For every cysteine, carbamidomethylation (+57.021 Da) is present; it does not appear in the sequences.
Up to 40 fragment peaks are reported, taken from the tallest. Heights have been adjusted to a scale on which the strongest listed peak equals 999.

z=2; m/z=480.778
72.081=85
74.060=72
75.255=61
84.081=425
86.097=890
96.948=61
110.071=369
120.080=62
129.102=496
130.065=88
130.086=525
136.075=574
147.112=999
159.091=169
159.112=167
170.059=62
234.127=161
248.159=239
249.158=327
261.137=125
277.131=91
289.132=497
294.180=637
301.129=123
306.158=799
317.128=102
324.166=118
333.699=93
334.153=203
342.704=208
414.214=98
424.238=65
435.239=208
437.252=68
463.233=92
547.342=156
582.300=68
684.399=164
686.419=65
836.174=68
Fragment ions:
  147.112 y1+ +K
  248.159 y2+ +T
  547.342 y5+ +SVI
  684.399 y6+ +H
  342.704 y6++
  424.238 y7++ +Y
  414.214 b3+ +IYH
  129.102 y1-H2O+
  130.086 y1-NH3+
  333.699 y6-H2O++
  582.300 b5-H2O+
  249.158 a2+
  301.129 YH internal
  324.166 HSV internal
  72.081 Imm-V
  74.060 Imm-T
  84.081 Imm-K-NH3
  86.097 Imm-L/I
  110.071 Imm-H
  136.075 Imm-Y
Proposed sequence: IYHSVITK (prob. 0.99)
Modified residues: none | Formula: C45H73N11O12 | Backbone bonds with an ion: 5 of 7 | Neutral mass: 959.541 Da | Stretches of unproven order: S4-I6

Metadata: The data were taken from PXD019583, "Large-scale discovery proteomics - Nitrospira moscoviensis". Sample source (organism): Nitrospira moscoviensis. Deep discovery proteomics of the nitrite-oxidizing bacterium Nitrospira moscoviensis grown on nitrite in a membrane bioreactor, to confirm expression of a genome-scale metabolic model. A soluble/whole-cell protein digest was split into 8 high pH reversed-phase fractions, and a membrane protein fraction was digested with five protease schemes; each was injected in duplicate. The sample: run type: fraction series; strain: M-1; genome: NZ_CP011801.1; material: cells; medium: NOB mineral salts medium with nitrite; setting: membrane bioreactor, steady state; extract: soluble protein fraction, high pH reversed-phase fractionated; fraction: high pH fraction 8. Proteolysis: trypsin. MS/MS acquired on Q Exactive.